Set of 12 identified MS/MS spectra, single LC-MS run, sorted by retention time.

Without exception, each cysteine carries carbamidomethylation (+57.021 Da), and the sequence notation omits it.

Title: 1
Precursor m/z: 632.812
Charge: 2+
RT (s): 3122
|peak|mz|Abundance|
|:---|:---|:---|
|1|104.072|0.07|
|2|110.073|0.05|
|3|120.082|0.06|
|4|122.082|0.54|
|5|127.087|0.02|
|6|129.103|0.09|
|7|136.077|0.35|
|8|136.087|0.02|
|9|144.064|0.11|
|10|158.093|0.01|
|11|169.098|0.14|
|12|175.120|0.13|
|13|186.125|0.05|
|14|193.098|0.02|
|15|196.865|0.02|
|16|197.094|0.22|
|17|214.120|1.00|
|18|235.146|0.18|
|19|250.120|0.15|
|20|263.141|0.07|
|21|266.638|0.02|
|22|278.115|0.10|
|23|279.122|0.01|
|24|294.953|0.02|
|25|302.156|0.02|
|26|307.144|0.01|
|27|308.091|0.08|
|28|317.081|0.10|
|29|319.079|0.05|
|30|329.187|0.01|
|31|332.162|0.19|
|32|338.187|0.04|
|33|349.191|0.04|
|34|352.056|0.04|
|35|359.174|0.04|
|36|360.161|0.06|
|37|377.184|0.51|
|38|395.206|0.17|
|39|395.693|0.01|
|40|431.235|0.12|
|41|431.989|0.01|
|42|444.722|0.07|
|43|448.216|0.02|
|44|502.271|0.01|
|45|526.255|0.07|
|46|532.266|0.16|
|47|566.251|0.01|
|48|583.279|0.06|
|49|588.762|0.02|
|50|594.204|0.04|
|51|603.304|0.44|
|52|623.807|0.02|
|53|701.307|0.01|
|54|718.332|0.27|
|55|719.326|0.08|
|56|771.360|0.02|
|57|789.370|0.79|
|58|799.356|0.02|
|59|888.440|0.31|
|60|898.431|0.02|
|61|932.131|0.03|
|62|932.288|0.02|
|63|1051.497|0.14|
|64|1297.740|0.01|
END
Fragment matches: [(110.07, "imm. H"), (136.08, "imm. Y"), (158.09, "y1-NH3"), (175.12, "y1"), (186.13, "a2"), (197.09, "b2-NH3"), (214.12, "b2"), (235.15, "int(YV-CO)"), (250.12, "int(NY-CO)"), (263.14, "int(YV)"), (278.12, "int(NY)"), (302.16, "y5++"), (338.19, "y2"), (349.19, "a3"), (359.17, "b3-H2O"), (360.16, "b3-NH3"), (377.18, "b3"), (395.21, "y3"), (444.72, "y8++"), (526.26, "y9++"), (532.27, "y4"), (583.28, "y10++"), (603.30, "y5"), (623.81, "prec-H2O++"), (701.31, "y6-NH3"), (718.33, "y6"), (771.36, "y7-H2O"), (789.37, "y7"), (888.44, "y8"), (1051.50, "y9")]
Proposed sequence: VNYVADAHGYR [0.99]

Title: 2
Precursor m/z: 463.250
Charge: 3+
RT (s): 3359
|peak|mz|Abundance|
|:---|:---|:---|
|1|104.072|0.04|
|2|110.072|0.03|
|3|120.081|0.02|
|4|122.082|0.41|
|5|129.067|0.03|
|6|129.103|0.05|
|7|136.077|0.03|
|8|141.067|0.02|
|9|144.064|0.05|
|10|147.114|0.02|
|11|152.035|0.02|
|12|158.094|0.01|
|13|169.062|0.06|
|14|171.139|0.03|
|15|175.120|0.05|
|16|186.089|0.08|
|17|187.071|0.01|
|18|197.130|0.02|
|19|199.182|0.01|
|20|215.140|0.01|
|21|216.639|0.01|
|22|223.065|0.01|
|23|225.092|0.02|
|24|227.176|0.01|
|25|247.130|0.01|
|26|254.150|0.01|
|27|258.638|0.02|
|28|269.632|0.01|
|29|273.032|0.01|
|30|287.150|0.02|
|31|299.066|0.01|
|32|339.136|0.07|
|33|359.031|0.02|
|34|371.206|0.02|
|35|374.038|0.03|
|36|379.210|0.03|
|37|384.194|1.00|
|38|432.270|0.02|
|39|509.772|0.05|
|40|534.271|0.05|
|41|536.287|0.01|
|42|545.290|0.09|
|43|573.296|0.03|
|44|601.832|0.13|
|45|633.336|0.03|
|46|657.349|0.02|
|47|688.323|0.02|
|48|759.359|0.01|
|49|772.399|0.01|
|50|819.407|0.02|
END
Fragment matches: [(158.09, "a2"), (169.06, "b2-NH3"), (175.12, "y1"), (186.09, "b2"), (216.64, "y3++"), (432.27, "y3"), (509.77, "y8++"), (536.29, "y9-H2O++"), (545.29, "y9++"), (601.83, "y10++"), (657.35, "y11-NH3++"), (772.40, "y6-NH3")]
Proposed sequence: GQLATQLEDTRR [0.90]

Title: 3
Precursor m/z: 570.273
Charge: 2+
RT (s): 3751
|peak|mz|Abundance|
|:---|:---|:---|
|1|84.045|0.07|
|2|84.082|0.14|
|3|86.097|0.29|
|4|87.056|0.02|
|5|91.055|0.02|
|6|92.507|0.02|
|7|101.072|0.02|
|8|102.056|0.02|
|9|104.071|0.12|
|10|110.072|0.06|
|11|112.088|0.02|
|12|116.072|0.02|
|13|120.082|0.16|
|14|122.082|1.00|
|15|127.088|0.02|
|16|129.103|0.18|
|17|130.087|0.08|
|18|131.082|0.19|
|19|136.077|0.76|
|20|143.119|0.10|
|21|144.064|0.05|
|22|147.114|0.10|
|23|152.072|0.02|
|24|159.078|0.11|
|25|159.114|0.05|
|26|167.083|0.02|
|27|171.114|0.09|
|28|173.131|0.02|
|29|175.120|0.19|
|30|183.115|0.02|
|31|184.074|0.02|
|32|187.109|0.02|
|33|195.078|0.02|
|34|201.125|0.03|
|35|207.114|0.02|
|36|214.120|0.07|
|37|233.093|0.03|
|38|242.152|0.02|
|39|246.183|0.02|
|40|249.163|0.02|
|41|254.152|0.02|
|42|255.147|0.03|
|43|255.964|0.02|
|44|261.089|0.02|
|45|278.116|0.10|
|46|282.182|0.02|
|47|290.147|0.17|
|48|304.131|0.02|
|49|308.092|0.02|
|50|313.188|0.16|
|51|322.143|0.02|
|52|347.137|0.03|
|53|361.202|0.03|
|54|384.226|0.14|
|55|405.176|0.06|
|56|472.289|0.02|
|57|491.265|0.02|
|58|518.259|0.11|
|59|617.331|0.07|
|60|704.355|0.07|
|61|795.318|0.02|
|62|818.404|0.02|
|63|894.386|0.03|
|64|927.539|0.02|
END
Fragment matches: [(86.10, "imm. L/I"), (87.06, "imm. N"), (112.09, "imm. R-NH3"), (131.08, "a2"), (136.08, "imm. Y"), (159.08, "b2"), (175.12, "y1"), (290.15, "y2"), (304.13, "b3-H2O"), (322.14, "b3"), (405.18, "y3"), (518.26, "y4"), (617.33, "y5"), (704.36, "y6"), (818.40, "y7")]
Proposed sequence: SAYNSVLDDR [0.99]

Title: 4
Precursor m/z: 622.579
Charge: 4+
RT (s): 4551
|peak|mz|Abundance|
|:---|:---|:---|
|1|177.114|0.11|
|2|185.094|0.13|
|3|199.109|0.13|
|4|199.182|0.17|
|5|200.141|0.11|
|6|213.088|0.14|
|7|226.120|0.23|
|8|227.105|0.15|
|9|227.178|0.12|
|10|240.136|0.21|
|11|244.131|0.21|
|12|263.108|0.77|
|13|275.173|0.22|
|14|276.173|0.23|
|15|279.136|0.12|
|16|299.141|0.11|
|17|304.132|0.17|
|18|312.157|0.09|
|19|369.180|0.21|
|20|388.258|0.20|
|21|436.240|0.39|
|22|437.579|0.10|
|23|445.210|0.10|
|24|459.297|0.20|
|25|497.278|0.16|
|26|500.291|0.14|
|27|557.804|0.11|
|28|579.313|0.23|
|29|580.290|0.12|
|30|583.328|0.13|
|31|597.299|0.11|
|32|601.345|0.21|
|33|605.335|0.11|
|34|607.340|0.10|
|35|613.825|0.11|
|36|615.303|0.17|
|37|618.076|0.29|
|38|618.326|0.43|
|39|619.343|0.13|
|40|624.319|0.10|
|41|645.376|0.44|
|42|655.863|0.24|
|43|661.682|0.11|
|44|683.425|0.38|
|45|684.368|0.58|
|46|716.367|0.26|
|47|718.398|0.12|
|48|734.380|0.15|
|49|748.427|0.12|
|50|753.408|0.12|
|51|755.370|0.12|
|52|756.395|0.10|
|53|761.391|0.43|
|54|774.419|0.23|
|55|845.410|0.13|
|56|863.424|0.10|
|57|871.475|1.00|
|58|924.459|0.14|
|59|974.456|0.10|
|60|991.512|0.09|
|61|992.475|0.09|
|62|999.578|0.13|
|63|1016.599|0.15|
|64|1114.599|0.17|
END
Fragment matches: [(199.11, "int(PE-CO)"), (200.14, "y2-H2O"), (213.09, "b2-H2O"), (227.11, "int(PE)"), (244.13, "int(DK)"), (275.17, "y3"), (276.17, "int(FK)"), (312.16, "int(PVD)"), (369.18, "int(GPVD)"), (388.26, "y4"), (436.24, "y8++"), (437.58, "y12+++"), (459.30, "y5"), (500.29, "y9++"), (557.80, "y10++"), (580.29, "b10-H2O++"), (601.35, "b5-H2O"), (607.34, "y11++"), (618.08, "prec-H2O++++"), (618.33, "prec-NH3++++"), (619.34, "b5"), (645.38, "y6"), (655.86, "y12++"), (684.37, "y13++"), (716.37, "b6-H2O"), (734.38, "b6"), (748.43, "y14++"), (774.42, "y7"), (845.41, "b7-H2O"), (863.42, "b7"), (871.48, "y8"), (974.46, "b8-H2O"), (991.51, "y18++"), (992.48, "b8"), (999.58, "y9"), (1114.60, "y10")]
Proposed sequence: ETFKLDEEKGPVDKPEWALGAK [0.99]

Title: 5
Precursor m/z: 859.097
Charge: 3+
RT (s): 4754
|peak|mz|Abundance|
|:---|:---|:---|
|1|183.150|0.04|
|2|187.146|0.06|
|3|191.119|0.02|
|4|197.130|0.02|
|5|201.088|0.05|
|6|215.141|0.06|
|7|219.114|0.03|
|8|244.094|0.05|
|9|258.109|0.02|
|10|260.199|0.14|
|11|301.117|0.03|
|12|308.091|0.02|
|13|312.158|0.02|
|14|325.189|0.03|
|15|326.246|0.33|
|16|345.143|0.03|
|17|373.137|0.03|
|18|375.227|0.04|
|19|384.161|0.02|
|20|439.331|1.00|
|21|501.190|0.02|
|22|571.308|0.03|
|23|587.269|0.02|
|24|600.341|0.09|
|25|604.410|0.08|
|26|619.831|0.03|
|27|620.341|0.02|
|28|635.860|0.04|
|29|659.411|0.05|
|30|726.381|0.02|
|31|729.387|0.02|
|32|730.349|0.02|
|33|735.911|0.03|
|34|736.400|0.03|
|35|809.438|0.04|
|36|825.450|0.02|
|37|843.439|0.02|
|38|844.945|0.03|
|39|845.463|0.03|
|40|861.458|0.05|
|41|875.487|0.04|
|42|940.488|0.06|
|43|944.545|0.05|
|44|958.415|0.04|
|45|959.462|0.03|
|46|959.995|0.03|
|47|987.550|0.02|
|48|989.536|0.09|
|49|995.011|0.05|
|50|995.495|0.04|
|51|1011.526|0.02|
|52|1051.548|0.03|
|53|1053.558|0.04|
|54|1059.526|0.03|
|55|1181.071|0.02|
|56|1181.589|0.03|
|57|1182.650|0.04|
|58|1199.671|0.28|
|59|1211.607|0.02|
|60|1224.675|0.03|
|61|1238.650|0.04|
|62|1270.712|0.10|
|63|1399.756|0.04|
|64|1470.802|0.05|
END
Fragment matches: [(187.15, "a2"), (197.13, "b2-H2O"), (215.14, "b2"), (260.20, "y2"), (301.12, "int(AND)"), (312.16, "b3-H2O"), (325.19, "int(PIN)"), (345.14, "int(TDQ)"), (373.14, "int(DQE)"), (375.23, "y3"), (587.27, "b5"), (600.34, "y11++"), (635.86, "y12++"), (659.41, "y6"), (735.91, "y14++"), (809.44, "y15++"), (844.95, "y16++"), (875.49, "y8"), (958.42, "b9"), (989.54, "y9"), (995.01, "y19++"), (1059.53, "y20++"), (1181.07, "y22++"), (1182.65, "y11-NH3"), (1199.67, "y11"), (1270.71, "y12"), (1399.76, "y13"), (1470.80, "y14")]
Proposed sequence: LTDQEANDAFAEAPINSEGKVDLK [0.99]

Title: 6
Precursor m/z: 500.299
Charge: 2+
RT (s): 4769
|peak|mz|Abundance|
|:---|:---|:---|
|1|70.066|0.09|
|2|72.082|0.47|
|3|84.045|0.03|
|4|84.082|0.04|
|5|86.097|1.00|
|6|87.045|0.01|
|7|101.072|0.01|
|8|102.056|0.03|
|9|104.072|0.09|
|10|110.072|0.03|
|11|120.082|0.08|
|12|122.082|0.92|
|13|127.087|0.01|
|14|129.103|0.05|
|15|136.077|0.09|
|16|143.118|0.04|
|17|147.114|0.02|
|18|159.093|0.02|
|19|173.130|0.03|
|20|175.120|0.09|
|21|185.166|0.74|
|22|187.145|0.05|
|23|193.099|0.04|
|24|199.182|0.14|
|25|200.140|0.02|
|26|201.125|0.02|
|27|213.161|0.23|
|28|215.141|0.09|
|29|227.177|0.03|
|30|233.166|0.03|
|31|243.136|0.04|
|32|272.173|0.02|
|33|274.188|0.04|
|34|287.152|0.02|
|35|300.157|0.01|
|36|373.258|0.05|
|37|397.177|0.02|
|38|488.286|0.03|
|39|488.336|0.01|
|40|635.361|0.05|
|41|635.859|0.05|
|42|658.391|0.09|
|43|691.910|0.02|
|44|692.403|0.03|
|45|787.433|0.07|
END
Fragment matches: [(72.08, "imm. V"), (84.05, "imm. E-H2O"), (86.10, "imm. L/I"), (102.06, "imm. E"), (175.12, "y1"), (185.17, "a2"), (213.16, "b2"), (215.14, "int(LE-CO)"), (243.14, "int(LE)"), (274.19, "y2"), (300.16, "int(LEG)"), (373.26, "y3"), (488.29, "y4"), (658.39, "y6"), (787.43, "y7")]
Proposed sequence: VLEGLDVVR [0.99]

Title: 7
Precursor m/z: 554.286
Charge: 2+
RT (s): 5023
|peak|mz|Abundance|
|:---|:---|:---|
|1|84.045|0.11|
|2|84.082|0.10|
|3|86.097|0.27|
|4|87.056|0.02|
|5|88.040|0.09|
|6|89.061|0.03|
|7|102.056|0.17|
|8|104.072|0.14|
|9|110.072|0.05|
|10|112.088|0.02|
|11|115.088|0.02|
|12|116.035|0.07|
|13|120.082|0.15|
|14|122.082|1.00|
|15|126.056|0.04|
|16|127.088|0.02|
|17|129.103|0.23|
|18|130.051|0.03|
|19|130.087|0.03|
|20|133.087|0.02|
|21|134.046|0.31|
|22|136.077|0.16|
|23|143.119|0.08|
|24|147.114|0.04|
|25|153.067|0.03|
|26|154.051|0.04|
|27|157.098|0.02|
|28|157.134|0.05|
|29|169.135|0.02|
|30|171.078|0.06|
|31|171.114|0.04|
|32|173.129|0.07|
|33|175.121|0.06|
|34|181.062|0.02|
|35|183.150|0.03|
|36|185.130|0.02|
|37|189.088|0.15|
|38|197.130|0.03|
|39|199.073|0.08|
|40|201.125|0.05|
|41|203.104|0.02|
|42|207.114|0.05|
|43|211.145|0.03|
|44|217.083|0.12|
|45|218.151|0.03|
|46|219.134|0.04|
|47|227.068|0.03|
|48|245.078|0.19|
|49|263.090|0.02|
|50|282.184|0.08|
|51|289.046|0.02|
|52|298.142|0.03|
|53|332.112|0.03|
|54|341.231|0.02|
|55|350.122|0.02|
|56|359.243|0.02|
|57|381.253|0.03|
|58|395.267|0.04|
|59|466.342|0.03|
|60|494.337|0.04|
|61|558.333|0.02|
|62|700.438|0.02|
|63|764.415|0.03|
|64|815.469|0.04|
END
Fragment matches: [(84.05, "imm. E-H2O"), (86.10, "imm. L/I"), (88.04, "imm. D"), (102.06, "imm. E"), (116.04, "y1-H2O"), (134.05, "y1"), (136.08, "imm. Y"), (169.14, "a2"), (197.13, "b2"), (245.08, "y2-H2O"), (263.09, "y2"), (282.18, "int(PLA)"), (332.11, "y3-H2O"), (350.12, "y3"), (381.25, "b4"), (395.27, "int(PLAL)"), (466.34, "a5"), (494.34, "b5"), (558.33, "int(PLALY)")]
Proposed sequence: VPLALYTSED [0.99]

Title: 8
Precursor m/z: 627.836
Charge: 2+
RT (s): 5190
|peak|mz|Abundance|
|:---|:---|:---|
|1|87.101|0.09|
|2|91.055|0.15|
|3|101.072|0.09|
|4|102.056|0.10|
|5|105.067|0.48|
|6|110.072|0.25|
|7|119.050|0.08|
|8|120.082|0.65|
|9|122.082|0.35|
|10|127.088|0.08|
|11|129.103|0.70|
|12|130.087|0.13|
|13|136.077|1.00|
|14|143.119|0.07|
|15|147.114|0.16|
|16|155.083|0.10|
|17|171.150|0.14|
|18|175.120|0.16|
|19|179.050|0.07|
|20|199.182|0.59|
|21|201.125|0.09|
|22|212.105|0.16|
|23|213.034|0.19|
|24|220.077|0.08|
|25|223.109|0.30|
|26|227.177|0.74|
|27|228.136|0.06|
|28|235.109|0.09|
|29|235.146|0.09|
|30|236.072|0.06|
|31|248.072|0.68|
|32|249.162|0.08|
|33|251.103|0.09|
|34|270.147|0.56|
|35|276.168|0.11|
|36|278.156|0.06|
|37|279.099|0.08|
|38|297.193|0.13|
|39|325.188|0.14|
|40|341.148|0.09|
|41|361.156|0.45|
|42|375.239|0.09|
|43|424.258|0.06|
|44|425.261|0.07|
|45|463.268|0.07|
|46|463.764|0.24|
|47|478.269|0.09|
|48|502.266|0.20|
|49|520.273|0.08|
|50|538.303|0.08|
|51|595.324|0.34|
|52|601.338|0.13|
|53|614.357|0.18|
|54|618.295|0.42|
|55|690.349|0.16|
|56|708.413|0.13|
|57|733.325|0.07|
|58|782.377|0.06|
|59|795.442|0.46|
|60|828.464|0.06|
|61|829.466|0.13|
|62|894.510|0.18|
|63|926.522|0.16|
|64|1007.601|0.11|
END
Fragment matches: [(136.08, "imm. Y"), (175.12, "y1"), (220.08, "a2"), (248.07, "b2"), (361.16, "b3"), (375.24, "y3"), (538.30, "y4"), (595.32, "y5"), (708.41, "y6"), (795.44, "y7"), (894.51, "y8"), (1007.60, "y9")]
Proposed sequence: SCLVSLGYSIR [0.99]

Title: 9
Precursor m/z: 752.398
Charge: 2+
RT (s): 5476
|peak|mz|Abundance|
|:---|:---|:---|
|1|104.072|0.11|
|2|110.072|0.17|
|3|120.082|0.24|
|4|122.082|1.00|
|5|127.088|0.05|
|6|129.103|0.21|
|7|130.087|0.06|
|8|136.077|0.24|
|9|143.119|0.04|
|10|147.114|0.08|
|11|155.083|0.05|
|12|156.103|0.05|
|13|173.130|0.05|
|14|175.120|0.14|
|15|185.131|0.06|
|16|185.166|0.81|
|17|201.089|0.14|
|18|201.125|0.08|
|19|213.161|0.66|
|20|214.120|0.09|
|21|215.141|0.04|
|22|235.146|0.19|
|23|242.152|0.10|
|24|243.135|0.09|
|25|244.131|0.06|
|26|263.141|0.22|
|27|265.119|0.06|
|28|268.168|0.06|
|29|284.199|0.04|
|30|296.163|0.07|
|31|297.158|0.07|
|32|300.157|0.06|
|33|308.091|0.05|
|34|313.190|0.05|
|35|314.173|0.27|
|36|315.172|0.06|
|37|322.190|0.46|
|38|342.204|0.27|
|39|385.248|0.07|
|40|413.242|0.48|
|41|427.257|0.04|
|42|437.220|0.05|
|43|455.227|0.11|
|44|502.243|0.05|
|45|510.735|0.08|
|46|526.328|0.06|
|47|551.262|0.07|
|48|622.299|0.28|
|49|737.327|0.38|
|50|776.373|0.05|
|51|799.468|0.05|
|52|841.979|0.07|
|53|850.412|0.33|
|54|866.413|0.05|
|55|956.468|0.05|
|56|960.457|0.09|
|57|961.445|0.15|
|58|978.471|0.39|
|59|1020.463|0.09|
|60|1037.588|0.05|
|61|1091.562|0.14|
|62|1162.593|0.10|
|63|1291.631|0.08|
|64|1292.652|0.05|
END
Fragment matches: [(120.08, "imm. F"), (175.12, "y1"), (185.13, "int(AI)"), (185.17, "a2"), (201.09, "int(EA)"), (213.16, "b2"), (215.14, "int(IE-CO)"), (242.15, "int(IQ)"), (243.14, "int(IE)"), (296.16, "int(IEA-H2O)"), (300.16, "int(LDA)"), (313.19, "int(AIQ)"), (314.17, "int(IEA)"), (322.19, "y2"), (342.20, "b3"), (385.25, "a4"), (413.24, "b4"), (427.26, "int(IEAI)"), (437.22, "y3"), (526.33, "b5"), (551.26, "y4"), (622.30, "y5"), (737.33, "y6"), (850.41, "y7"), (960.46, "y8-H2O"), (961.45, "y8-NH3"), (978.47, "y8"), (1091.56, "y9"), (1162.59, "y10"), (1291.63, "y11")]
Proposed sequence: VIEAIQLDANDFR [0.99]

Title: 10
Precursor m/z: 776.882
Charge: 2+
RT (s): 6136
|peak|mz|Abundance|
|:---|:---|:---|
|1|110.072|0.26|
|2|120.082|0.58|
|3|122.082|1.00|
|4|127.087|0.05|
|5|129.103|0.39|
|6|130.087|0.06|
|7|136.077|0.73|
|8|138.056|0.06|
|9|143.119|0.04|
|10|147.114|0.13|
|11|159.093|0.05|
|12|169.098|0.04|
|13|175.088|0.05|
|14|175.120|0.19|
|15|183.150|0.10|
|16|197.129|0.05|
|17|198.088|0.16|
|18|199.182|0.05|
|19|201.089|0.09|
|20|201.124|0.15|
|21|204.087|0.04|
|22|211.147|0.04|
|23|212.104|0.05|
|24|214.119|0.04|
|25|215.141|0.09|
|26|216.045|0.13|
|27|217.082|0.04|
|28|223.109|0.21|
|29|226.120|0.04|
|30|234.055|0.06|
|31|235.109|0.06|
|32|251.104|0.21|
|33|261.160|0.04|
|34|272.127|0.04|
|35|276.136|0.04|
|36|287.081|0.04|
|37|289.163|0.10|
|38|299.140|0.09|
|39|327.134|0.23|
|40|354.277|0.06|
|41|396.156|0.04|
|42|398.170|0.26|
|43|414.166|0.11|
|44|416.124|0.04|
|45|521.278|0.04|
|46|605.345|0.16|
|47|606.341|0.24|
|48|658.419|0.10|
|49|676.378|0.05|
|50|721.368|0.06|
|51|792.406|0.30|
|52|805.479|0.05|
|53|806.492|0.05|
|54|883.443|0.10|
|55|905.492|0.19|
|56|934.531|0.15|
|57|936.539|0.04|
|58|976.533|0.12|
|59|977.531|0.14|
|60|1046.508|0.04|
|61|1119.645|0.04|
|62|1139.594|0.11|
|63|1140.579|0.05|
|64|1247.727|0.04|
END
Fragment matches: [(120.08, "imm. F"), (136.08, "imm. Y"), (175.12, "y1"), (214.12, "int(VGG)"), (223.11, "a2"), (251.10, "b2"), (289.16, "y3"), (396.16, "b3-H2O"), (414.17, "b3"), (606.34, "y6"), (721.37, "y7"), (792.41, "y8"), (905.49, "y9"), (976.53, "y10"), (977.53, "y10 13C"), (1139.59, "y11")]
Proposed sequence: SYYYAIADFAVGGR [0.99]

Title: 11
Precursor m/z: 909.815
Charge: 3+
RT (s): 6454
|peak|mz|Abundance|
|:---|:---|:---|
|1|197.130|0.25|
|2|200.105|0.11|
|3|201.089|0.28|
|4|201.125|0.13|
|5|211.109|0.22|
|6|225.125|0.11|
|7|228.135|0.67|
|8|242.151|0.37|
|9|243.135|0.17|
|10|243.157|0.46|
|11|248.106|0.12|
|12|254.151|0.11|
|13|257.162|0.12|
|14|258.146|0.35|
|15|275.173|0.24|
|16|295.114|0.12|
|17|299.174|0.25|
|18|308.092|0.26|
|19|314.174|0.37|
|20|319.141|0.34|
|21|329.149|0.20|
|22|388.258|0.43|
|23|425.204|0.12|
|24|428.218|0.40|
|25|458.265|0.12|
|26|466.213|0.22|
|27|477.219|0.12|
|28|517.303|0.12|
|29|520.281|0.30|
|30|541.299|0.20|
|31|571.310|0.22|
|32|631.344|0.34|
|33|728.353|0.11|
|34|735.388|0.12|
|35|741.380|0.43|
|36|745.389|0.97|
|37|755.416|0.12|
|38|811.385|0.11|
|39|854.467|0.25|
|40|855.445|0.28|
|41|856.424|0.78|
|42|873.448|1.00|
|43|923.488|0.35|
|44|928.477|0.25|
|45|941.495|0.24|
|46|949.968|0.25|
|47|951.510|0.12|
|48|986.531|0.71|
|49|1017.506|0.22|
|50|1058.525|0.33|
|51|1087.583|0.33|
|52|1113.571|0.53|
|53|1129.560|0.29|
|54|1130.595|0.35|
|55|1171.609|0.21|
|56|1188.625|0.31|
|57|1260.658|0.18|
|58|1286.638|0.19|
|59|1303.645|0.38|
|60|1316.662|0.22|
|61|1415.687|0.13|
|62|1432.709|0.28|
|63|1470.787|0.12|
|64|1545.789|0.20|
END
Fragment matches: [(200.11, "int(QA)"), (201.09, "int(AE)"), (201.13, "int(LS)"), (211.11, "b2-NH3"), (225.13, "int(EI-H2O)"), (228.14, "b2"), (242.15, "int(LQ)"), (243.14, "int(EI)"), (257.16, "y2-H2O"), (258.15, "y2-NH3"), (275.17, "y2"), (299.17, "b3"), (314.17, "int(AEI)"), (329.15, "int(QAE)"), (388.26, "y3"), (428.22, "b4"), (517.30, "y4"), (541.30, "b5"), (631.34, "y5"), (728.35, "y6-NH3"), (741.38, "b7"), (745.39, "y6"), (854.47, "b8"), (855.45, "y7-H2O"), (856.42, "y7-NH3"), (873.45, "y7"), (923.49, "b9-H2O"), (928.48, "y16-H2O++"), (941.50, "b9"), (986.53, "y8"), (1087.58, "y9"), (1171.61, "y10-NH3"), (1188.63, "y10"), (1286.64, "y11-NH3"), (1303.65, "y11"), (1415.69, "y12-NH3"), (1432.71, "y12"), (1545.79, "y13")]
Proposed sequence: VQAEIAELSLQLEDTTLQNNELQK [0.99]

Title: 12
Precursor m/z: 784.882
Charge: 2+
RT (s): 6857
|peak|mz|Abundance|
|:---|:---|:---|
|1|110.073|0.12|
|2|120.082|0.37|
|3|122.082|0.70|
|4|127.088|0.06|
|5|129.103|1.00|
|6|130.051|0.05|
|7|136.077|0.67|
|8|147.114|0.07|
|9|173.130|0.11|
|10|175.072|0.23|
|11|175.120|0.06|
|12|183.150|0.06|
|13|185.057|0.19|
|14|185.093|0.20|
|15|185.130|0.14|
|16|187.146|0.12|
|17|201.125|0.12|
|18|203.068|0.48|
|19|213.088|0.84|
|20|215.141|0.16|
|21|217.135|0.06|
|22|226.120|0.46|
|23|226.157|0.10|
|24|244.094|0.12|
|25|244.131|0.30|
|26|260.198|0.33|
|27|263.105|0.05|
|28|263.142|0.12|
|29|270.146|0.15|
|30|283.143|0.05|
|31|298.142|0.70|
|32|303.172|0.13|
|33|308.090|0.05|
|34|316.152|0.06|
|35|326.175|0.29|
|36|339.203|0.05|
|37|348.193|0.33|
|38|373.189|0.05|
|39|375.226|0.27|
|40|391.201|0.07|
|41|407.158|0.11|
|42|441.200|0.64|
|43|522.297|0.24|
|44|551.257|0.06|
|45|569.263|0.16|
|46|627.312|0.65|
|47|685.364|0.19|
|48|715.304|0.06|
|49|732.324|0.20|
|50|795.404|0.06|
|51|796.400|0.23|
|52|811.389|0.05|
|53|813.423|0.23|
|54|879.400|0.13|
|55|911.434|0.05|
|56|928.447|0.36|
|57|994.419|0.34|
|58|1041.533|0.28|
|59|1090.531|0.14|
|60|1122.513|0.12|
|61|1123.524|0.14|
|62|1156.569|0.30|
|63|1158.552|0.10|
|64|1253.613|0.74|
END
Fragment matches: [(120.08, "imm. F"), (136.08, "imm. Y"), (173.13, "int(SL-CO)"), (175.07, "a2"), (185.06, "b2-H2O"), (185.09, "int(PD-CO)"), (201.13, "int(SL)"), (203.07, "b2"), (213.09, "int(PD)"), (244.09, "int(DQ)"), (244.13, "int(DK)"), (260.20, "y2"), (263.11, "int(FD)"), (298.14, "b3-H2O"), (316.15, "b3"), (326.18, "int(LPD)"), (375.23, "y3"), (391.20, "int(FDK)"), (407.16, "int(DQY)"), (441.20, "int(PDLD)"), (522.30, "y4"), (569.26, "int(PDLDQ)"), (627.31, "y10++"), (685.36, "y5"), (732.32, "int(PDLDQY)"), (795.40, "y6-H2O"), (796.40, "y6-NH3"), (813.42, "y6"), (928.45, "y7"), (1041.53, "y8"), (1156.57, "y9"), (1253.61, "y10")]
Proposed sequence: DSLPDLDQYFDKL [0.99]

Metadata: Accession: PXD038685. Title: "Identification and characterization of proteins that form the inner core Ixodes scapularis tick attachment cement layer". Organisms in this study: Ixodes scapularis and Oryctolagus cuniculus. Recorded for this sample: extract: urea protein extract, trypsin digest. Digestion: trypsin. MS used: Q Exactive HF.